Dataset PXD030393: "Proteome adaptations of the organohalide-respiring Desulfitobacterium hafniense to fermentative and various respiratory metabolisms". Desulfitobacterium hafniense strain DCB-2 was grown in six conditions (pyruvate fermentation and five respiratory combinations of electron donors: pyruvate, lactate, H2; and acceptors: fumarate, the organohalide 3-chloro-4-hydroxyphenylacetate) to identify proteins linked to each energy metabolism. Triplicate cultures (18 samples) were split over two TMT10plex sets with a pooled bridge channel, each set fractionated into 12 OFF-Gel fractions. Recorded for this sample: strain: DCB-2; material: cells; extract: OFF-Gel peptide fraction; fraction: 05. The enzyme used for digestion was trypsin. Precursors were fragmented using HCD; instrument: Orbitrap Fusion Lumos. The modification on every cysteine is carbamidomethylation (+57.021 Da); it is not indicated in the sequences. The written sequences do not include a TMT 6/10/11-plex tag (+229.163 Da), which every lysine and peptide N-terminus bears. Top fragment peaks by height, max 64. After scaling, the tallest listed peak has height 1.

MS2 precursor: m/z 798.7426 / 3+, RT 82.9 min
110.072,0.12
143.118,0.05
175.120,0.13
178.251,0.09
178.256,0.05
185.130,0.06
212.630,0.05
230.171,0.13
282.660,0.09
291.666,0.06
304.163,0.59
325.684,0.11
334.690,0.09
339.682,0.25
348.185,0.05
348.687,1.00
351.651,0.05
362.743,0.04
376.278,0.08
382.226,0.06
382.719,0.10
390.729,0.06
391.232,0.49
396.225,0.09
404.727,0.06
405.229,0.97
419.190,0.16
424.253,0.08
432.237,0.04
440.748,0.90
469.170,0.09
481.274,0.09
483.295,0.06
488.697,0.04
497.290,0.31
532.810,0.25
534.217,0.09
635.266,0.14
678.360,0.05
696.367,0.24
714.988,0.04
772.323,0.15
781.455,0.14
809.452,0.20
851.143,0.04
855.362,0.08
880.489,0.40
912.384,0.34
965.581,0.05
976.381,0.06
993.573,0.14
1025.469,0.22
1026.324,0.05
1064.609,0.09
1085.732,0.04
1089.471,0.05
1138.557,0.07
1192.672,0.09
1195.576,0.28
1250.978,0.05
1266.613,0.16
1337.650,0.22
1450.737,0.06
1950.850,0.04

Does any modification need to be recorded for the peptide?
Yes. Present: oxidation on M15.

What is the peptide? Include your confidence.
GHGTNLALAAGLLGM(ox)HTDDER
Match confidence: 99%

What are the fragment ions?
immonium H at 110.07; y1 at 175.12; internal LA at 185.13; b2²⁺ at 212.63; tag ion at 230.17; b4-H2O²⁺ at 282.66; b4²⁺ at 291.67; y2 at 304.16; b5-H2O²⁺ at 339.68; b5²⁺ at 348.69; b6-H2O²⁺ at 396.23; b6²⁺ at 405.23; y3 at 419.19; b2 at 424.25; b7-NH3²⁺ at 432.24; b7²⁺ at 440.75; internal HTDD at 469.17; b3 at 481.27; y8²⁺ at 488.70; b8²⁺ at 497.29; b9²⁺ at 532.81; y4 at 534.22; y5 at 635.27; b5-H2O at 678.36; b5 at 696.37; y6 at 772.32; a6 at 781.46; b6 at 809.45; y7-CH4SO at 855.36; b7 at 880.49; y8-CH4SO at 912.38; a8 at 965.58; y8 at 976.38; b8 at 993.57; y9-CH4SO at 1025.47; b9 at 1064.61; y9 at 1089.47; y10-CH4SO at 1138.56; b11 at 1192.67; y11-CH4SO at 1195.58; y12-CH4SO at 1266.61; y13-CH4SO at 1337.65; y14-CH4SO at 1450.74

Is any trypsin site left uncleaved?
There are none.

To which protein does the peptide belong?
L-serine deaminase (Dhaf_3836, B8FS64), residues 57 to 77.

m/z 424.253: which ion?
The peak at m/z 424.253 is assigned to b2, which represents the first 2 residues (GH), charge 1+.

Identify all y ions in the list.
y1, y2, y3, y4, y5, y6, y8 and y9.